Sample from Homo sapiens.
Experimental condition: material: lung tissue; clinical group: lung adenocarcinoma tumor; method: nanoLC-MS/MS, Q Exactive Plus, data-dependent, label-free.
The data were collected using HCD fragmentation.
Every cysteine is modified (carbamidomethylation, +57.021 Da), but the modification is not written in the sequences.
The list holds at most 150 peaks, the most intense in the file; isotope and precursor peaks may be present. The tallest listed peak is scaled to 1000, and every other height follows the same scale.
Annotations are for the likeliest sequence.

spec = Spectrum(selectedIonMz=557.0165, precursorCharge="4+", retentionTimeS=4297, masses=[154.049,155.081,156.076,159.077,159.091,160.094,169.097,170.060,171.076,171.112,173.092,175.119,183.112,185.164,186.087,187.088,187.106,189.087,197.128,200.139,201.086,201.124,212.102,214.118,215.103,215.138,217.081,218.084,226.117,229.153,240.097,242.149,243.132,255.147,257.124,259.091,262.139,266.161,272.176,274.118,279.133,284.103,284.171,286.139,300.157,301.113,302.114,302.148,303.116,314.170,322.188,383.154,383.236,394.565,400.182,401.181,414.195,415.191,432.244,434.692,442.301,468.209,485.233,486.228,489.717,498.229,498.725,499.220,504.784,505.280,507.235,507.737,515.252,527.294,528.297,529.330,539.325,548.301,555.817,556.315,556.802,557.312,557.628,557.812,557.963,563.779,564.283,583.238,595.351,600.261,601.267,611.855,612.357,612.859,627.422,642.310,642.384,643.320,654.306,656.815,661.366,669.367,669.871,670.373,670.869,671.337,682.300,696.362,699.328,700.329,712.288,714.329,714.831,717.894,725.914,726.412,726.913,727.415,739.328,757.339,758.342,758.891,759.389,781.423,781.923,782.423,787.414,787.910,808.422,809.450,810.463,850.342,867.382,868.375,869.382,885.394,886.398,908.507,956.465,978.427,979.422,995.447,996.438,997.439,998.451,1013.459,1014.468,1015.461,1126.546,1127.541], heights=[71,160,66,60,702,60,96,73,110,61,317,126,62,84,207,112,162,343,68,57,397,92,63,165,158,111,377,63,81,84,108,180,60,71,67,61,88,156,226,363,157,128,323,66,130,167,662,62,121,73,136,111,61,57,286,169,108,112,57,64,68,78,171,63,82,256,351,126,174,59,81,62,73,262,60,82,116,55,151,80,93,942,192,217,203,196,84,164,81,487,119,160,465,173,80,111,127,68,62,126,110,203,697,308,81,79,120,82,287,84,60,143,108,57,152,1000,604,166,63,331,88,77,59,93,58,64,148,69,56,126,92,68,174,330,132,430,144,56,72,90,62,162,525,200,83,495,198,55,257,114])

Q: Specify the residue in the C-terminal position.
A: That is lysine (K).

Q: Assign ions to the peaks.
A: 284.171: y2, 383.236: y3, 527.294: y5, 642.310: y6, 757.339: y7, 885.394: y8, 1013.459: y9, 507.235: y9(2+), 1126.546: y10, 563.779: y10(2+), 656.815: y11(2+), 714.329: y12(2+), 201.086: b2, 300.157: b3, 414.195: b4, 485.233: b5, 600.261: b6, 699.328: b7, 266.161: y2-H2O, 255.147: y5-H2O(2+), 739.328: y7-H2O, 867.382: y8-H2O, 868.375: y8-NH3, 434.692: y8-NH3(2+), 995.447: y9-H2O, 996.438: y9-NH3, 498.229: y9-H2O(2+), 498.725: y9-NH3(2+), 468.209: b5-NH3, 583.238: b6-NH3, 682.300: b7-NH3, 173.092: a2, 671.337: a7, 169.097: int. SV-H2O, 186.087: int. NA, 187.106: int. SV, 214.118: int. VN, 215.103: int. DV, 242.149: int. IQ, 257.124: int. QQ, 274.118: int. DW-CO, 286.139: int. ADV, 301.113: int. NAD, 302.114: int. DW, 314.170: int. DVV, 400.182: int. VNAD, 401.181: int. VDW, 159.091: imm W, 160.094: imm W iso1, 303.116: int. DW iso1, 507.737: y9(2+) iso1, 528.297: y5 iso1, 564.283: y10(2+) iso1, 601.267: b6 iso1, 700.329: b7 iso1, 714.831: y12(2+) iso1, 758.342: y7 iso1, 869.382: y8-NH3 iso1, 886.398: y8 iso1, 997.439: y9-NH3 iso1, 1014.468: y9 iso1, 1127.541: y10 iso1

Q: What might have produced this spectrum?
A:
* AEVNADVVDWIQQDDGSVHK (confidence 99%)

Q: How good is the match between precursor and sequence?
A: Compared with the calculated m/z (557.0172), the error amounts to -1.2 ppm.